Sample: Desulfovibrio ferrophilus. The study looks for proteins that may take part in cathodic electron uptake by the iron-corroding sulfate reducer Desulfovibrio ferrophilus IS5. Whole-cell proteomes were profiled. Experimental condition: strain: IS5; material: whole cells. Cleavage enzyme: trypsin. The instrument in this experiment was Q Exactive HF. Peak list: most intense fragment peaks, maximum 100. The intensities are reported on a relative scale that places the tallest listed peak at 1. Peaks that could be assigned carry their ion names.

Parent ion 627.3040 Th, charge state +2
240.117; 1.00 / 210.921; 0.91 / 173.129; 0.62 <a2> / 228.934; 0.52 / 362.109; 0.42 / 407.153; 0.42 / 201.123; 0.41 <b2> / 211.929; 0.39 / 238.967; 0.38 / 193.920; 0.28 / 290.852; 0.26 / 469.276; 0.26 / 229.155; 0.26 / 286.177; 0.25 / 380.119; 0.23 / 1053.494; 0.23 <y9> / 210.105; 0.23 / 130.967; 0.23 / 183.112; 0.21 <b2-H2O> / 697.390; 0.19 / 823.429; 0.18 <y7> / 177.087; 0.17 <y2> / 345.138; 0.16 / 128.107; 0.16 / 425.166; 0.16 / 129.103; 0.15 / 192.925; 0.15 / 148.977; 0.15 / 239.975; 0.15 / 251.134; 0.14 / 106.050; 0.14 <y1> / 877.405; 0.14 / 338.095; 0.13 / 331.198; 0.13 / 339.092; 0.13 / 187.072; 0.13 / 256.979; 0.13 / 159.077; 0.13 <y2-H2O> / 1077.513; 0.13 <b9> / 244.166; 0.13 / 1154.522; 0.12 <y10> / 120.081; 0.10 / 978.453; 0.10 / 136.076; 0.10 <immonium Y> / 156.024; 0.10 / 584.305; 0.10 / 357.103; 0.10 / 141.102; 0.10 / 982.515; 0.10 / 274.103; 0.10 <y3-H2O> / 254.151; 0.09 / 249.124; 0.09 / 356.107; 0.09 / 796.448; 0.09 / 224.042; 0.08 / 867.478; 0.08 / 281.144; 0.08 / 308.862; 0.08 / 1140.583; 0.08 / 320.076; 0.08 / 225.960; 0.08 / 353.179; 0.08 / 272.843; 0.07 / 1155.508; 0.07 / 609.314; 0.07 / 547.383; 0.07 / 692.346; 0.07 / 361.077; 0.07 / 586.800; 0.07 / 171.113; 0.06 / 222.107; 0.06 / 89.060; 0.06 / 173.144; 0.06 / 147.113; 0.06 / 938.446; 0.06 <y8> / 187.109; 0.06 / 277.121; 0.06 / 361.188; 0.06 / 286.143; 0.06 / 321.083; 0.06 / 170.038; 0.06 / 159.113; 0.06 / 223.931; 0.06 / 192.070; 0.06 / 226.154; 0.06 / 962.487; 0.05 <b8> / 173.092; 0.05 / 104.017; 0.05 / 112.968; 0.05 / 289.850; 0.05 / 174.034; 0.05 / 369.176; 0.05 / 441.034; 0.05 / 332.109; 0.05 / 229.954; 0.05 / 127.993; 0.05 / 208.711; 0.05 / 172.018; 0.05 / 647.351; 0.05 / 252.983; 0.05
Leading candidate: VTDDVRYLDAS (prob. 99%)
Modifications: none | Chemical formula: C53H84N14O21 | Error: -0.1 ppm | Bonds covered: 7 of 10 | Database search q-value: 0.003 | Measured neutral mass: 1252.593 Da | Termini: one end was not made by the enzyme | Residues the ladder does not order: V5-L8